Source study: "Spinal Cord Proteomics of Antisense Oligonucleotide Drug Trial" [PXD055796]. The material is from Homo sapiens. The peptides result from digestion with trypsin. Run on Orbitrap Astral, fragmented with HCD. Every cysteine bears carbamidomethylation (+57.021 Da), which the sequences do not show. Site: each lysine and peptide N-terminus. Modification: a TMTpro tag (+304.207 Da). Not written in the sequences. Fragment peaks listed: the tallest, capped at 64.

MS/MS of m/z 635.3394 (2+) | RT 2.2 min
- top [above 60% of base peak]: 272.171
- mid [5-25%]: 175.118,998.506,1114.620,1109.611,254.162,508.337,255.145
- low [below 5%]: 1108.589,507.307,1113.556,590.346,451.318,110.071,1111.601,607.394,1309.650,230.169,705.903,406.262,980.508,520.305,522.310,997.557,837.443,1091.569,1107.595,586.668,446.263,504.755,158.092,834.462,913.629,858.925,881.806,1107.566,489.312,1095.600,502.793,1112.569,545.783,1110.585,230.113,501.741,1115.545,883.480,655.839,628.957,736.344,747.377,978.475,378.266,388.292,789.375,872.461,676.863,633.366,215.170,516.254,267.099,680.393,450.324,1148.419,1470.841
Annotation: y1 +R at 175.118; y2 +P at 272.171; b1 +T at 406.262; b2 +T at 507.307; b5 +QFT at 883.480; b6 +D at 998.506; y1-NH3 at 158.092; y2-NH3 at 255.145; a1 at 378.266; int. TQ at 230.113
Call: TTQFTDPR, 95%
Modifications: only the fixed ones
Molecular formula: C49[13C]7H89N13[15N]2O18
Monoisotopic mass: 1268.6686 Da
Precursor error: -3.4 ppm
Share of listed intensity explained: 52%
Bond coverage: 5 of 7
Order not shown by the fragments: Q3-T5